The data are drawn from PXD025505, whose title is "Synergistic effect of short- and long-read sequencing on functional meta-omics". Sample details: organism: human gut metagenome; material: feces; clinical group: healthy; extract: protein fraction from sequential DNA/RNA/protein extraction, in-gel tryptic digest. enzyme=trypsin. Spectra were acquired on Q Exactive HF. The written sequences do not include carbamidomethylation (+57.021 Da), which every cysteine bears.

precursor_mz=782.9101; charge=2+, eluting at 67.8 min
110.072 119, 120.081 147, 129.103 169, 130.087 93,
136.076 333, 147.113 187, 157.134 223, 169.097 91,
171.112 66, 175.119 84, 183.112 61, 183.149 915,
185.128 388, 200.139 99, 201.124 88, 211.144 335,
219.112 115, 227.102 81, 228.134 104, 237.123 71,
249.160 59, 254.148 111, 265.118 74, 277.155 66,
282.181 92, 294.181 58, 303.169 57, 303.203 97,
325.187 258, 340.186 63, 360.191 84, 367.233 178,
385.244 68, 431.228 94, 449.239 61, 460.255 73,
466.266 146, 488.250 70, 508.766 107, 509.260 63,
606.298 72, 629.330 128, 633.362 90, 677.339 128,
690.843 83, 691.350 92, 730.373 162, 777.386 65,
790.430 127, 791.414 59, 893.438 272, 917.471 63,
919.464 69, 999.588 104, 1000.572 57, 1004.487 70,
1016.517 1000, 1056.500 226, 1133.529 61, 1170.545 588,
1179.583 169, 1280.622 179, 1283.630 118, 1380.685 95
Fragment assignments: 129.103 [y1-H2O+], 130.087 [y1-NH3+], 136.076 [imm(Y)], 147.113 [y1+], 157.134 [a2+], 185.128 [b2+], 282.181 [b3+], 303.203 [y3+], 325.187 [internal-PIN], 449.239 [y4-NH3+], 466.266 [y4+], 488.250 [internal-PINY], 629.330 [y5+], 690.843 [y11++], 691.350 [y11++ isotope], 730.373 [y6+], 893.438 [y7+], 919.464 [b8-NH3+], 1056.500 [y8+], 1170.545 [y9+], 1283.630 [y10+], 1380.685 [y11+]
ID: IAPINYYTYYGVK
Estimated probability: 0.99
Chemical formula: C77H109N15O20
Calculated monoisotopic mass: 1563.7973 Da
Error: +5.3 ppm
Matched intensity: 41%
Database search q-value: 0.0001